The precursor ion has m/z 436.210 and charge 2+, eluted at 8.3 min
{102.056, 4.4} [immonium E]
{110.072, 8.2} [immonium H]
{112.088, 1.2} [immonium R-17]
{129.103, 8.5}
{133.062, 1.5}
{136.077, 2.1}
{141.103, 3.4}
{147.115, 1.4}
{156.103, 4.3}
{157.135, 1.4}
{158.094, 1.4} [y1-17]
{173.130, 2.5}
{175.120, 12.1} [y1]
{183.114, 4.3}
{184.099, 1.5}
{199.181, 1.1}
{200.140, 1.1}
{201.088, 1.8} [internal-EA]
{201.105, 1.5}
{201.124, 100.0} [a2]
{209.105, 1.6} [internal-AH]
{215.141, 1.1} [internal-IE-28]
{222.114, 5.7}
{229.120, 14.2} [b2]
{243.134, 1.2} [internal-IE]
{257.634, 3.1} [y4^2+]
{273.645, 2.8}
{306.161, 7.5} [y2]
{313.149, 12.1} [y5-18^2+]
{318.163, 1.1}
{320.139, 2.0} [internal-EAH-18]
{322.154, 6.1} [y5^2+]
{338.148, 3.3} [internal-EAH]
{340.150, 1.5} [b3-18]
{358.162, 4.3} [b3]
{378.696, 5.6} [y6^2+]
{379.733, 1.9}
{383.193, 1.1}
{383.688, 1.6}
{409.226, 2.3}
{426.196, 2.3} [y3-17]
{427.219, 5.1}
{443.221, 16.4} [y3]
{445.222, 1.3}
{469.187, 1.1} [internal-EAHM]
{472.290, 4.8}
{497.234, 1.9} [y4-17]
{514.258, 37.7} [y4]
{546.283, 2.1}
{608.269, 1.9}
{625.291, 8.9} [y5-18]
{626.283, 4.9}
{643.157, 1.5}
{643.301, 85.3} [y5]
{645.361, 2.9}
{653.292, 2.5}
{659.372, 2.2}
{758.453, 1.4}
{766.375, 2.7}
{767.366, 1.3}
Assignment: DIEAHMR
Est. probability: 99%
Mods: none; Monoisotopic mass: 870.4018 Da; Intensity explained: 80%; Bonds covered: 6 of 6; Neutral mass: 870.405 Da; Order not fixed by the main ion series: none

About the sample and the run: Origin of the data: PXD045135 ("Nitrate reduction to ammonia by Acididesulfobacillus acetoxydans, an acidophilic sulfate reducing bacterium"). The sample was taken from Acididesulfobacillus acetoxydans. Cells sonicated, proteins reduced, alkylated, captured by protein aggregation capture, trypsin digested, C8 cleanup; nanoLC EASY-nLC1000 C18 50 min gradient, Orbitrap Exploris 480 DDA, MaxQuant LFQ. The peptides come from proteins digested with trypsin. Mass spectrometer: Orbitrap Exploris 480. Fragmentation method: HCD.